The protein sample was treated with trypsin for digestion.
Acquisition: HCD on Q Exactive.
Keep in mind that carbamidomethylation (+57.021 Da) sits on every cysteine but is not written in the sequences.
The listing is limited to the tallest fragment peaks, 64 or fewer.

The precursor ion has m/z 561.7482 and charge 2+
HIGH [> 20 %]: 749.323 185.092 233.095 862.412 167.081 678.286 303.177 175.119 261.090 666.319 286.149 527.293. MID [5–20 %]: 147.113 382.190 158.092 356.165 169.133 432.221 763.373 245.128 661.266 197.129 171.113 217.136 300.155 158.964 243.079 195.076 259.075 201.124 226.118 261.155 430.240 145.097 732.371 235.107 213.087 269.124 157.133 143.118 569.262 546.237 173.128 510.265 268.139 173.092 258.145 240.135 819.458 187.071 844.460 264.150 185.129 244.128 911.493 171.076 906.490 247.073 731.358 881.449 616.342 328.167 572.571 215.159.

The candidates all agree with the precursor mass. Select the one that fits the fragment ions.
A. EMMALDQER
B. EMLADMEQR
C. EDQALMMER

B
Totals of matched b and y ions: 5 for A, 7 for B and 1 for C.

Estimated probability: 99%
Peak assignments:
157.133 → internal LA-CO
158.092 → y1-NH3
175.119 → y1
185.129 → internal LA
187.071 → internal AD
233.095 → a2
243.079 → b2-H2O
247.073 → internal DM
261.090 → b2
286.149 → y2-NH3
300.155 → internal LAD
303.177 → y2
356.165 → b3-H2O
432.221 → y3
546.237 → y4-NH3
661.266 → y5-NH3
678.286 → y5
749.323 → y6
862.412 → y7